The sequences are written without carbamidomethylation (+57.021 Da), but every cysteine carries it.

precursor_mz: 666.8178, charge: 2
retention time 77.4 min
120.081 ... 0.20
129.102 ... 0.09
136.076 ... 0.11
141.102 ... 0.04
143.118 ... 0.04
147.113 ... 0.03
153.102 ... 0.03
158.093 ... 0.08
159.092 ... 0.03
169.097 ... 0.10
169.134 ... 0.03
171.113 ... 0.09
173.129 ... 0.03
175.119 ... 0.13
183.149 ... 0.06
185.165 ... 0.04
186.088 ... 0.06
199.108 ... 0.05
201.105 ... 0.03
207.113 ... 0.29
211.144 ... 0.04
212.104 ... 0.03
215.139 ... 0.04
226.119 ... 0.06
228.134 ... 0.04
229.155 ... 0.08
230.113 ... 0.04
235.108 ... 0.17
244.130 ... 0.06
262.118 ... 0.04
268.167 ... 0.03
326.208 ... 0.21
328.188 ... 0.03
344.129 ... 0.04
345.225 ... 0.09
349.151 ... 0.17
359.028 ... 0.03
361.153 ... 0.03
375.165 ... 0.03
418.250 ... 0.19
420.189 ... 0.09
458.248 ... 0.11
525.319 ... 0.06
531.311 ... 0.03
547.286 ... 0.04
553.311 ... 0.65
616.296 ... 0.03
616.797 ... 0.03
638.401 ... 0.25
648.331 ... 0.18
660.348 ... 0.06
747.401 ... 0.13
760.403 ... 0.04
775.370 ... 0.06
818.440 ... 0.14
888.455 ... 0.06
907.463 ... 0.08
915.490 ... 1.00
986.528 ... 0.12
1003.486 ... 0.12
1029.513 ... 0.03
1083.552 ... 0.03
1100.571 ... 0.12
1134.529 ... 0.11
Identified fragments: y1 +R 175.119; y4 +GLW 531.311; y5 +E 660.348; y6 +D 775.370; y7 +I 888.455; y8 +D 1003.486; y9 +M 1134.529; y10²⁺ +P 616.296; b2 +TP 199.108; y1-NH3 158.093; a2 171.113; Imm-W 159.092; y10²⁺ isotope 616.797
Proposed sequence: TPMDIDEGLWR
Confidence: 0.55
Next best: TPMDVEEGLWR, probability 0.30

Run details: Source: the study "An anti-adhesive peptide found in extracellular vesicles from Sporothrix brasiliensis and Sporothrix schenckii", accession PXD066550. The sample was sourced from Sporothrix sp. Proteins were subjected to digestion with trypsin. Fragmentation: HCD; instrument: Orbitrap Exploris 480.